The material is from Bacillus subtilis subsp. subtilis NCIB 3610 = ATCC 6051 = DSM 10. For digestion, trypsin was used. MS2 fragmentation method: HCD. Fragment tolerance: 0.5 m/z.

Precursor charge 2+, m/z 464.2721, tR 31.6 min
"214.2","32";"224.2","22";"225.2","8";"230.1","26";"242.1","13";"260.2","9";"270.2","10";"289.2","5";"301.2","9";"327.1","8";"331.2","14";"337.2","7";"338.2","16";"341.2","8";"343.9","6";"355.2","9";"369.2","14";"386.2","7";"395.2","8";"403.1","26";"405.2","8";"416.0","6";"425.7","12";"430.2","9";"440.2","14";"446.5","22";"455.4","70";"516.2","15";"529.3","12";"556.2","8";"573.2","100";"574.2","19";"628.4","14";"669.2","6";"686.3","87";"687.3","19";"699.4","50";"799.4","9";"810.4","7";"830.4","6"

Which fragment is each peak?
- 214.2: a2
- 224.2: b2-18
- 242.1: b2
- 289.2: y2
- 327.1: a3
- 337.2: b3-18
- 338.2: b3-17
- 355.2: b3
- 386.2: y3-17
- 395.2: b4-17
- 403.1: y3
- 455.4: precursor-18^2+
- 516.2: y4
- 556.2: y5-17
- 573.2: y5
- 574.2: y5 iso1
- 669.2: y6-17
- 686.3: y6
- 687.3: y6 iso1
- 799.4: y7

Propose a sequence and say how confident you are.
QLLGLNNR
Conf.: 99%
Not ruled out: -